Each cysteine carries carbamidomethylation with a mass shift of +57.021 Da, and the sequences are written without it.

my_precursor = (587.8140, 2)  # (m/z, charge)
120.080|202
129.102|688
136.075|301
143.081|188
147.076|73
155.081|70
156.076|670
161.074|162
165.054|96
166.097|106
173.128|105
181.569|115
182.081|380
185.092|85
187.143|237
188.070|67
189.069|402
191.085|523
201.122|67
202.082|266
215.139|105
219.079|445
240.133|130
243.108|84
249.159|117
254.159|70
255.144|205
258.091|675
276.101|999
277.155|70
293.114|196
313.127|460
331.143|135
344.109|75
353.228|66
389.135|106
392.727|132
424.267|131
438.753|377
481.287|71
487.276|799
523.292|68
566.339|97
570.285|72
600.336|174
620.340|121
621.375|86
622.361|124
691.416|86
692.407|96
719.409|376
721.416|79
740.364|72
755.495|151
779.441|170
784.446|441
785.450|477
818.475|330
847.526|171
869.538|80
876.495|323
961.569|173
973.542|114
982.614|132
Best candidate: SNPPSAGPIVVH
Chance of being right: 0.99
PTMs: none
Molecular formula: C52H83N15O16
Calculated mass: 1173.6142 Da
Precursor mass error: -0.7 ppm
Share of listed intensity explained: 22%
Organism: Homo sapiens
Order not shown by the fragments: S1-N2, G7-V10
Ions assigned: y10++ at 487.276, y1 at 156.076, y9++ at 438.753, y9 at 876.495, b2 at 202.082, y2 at 255.144, y8 at 779.441, y10 at 973.542, y7 at 692.407, y6 at 621.375

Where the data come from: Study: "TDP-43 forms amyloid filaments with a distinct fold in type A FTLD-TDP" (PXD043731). organism=Homo sapiens. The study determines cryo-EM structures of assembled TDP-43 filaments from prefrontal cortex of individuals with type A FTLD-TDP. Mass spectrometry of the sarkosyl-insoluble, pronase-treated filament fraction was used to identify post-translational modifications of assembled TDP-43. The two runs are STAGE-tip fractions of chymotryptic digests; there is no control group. The protein sample was treated with chymotrypsin for digestion. MS2 spectra: HCD, acquired on Orbitrap Eclipse.